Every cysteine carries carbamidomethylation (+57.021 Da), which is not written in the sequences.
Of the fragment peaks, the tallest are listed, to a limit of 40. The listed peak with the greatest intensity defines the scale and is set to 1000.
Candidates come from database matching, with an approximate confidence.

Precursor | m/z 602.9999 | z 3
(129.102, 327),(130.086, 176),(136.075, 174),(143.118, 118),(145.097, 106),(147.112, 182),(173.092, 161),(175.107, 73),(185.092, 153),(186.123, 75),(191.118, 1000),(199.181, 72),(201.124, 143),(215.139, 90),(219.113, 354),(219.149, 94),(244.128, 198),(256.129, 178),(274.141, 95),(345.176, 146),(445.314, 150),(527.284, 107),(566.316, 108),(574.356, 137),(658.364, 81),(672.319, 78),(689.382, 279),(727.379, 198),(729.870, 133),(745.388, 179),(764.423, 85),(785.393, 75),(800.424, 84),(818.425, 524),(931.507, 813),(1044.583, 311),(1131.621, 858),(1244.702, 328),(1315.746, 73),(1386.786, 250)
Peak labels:
y1: 147.112
y4: 445.314
y5: 574.356
y6: 689.382
y7: 818.425
y8: 931.507
y9: 1044.583
y10: 1131.621
y10++: 566.316
y11: 1244.702
y12: 1315.746
y13: 1386.786
b2: 219.113
y1-H2O: 129.102
y1-NH3: 130.086
b8-H2O: 745.388
a2: 191.118
int(TA-CO): 145.097
int(TA): 173.092
int(GK): 186.123
int(LS): 201.124
int(TAA): 244.128
int(TTA-H2O): 256.129
int(TTA): 274.141
int(TTAA): 345.176
Proposed sequence: AFTTAALSILEDEGKIK, 99%
Modifications: none | Theoretical neutral mass: 1805.9775 Da | Precursor mass error: +0.2 ppm

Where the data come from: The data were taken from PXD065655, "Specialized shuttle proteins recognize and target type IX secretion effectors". The biological material was derived from Flavobacterium johnsoniae. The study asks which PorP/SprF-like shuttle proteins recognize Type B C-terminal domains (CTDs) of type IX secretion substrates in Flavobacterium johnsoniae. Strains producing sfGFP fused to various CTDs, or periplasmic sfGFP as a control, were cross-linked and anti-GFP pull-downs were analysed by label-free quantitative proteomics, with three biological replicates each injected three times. Recorded for this sample: strain: CJ1827 (streptomycin-resistant derivative of ATCC 17061); material: cell lysate; medium: Casitone Yeast Extract (CYE); extract: anti-GFP co-immunoprecipitation after DSSO cross-linking. Protein cleavage by trypsin. Note that the instrument was Q Exactive Plus. Peaks come from MaxQuant's processed lists, in which most multiply charged fragments are given as 1+.